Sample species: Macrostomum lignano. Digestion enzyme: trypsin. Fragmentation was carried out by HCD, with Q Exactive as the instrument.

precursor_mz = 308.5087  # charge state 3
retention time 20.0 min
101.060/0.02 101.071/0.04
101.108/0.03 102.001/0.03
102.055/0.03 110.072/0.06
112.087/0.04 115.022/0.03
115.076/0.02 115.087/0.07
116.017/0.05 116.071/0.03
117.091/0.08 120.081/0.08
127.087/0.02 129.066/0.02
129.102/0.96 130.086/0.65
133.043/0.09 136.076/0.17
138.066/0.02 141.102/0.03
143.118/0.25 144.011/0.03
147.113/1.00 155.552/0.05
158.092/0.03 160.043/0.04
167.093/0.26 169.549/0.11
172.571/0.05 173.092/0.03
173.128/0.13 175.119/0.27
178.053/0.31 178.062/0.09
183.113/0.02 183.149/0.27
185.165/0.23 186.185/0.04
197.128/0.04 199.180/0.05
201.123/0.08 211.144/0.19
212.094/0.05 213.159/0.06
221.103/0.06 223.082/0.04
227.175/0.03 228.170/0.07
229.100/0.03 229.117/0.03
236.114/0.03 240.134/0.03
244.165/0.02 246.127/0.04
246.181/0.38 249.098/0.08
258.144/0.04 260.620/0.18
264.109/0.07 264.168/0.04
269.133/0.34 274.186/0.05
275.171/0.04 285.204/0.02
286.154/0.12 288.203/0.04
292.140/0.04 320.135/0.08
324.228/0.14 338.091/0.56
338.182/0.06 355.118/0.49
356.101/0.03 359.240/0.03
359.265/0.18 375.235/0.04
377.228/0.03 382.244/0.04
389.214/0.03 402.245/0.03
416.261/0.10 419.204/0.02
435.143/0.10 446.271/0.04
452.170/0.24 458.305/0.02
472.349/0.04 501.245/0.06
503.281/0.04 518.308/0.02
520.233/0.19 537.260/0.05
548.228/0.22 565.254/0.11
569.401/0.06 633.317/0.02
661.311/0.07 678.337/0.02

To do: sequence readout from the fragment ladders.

Neutral mass 922.504 Da (precursor m/z 308.5087, 3+).

Stepping through the y ions from the C-terminus, beginning from water plus a proton (19.018):
y1 147.113: +128.095 = K
y2 246.181: +99.068 = V
y3 359.265: +113.084 = L/I
y4 472.349: +113.084 = L/I
y5 569.401: +97.052 = P
Last y -> MH+ (whole peptide): 354.11 = a stretch that the mass alone does not identify

b series, read from the N-terminus, starting from a proton (1.007):
b(n) 355.118: +354.111 = a stretch that the mass alone does not identify
b(n) 452.170: +97.052 = P
b(n) 565.254: +113.084 = L/I
b(n) 678.337: +113.083 = L/I
The last b ion falls 227.16 short of MH+ minus water, which corresponds to a gap that could be K + V

So far the sequence reads <354.111>PLLVK, with masses in place of the unread parts. L is written for L/I.

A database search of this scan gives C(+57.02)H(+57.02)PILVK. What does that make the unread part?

354.111 Da is C(+57.02)H(+57.02), whose residues add up to 354.111.
Total: 922.506 Da calculated, 922.504 Da from the precursor.

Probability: 85%
Fragment annotation:
- y1, 147.113
- y1-18, 129.102
- y1-17, 130.086
- b2, 355.118
- y2, 246.181
- b3, 452.170
- y3, 359.265
- internal PIL, 324.228
- b4, 565.254
- a1, 133.043
- b2^2+, 178.062
- y2-18, 228.170
- immonium H, 110.072
- y5, 569.401
- a4, 537.260
- y6^2+, 382.244
- y4, 472.349
- immonium K, 101.108
- y5^2+, 285.204
- b5, 678.337
- internal H(+57.02)PIL, 518.308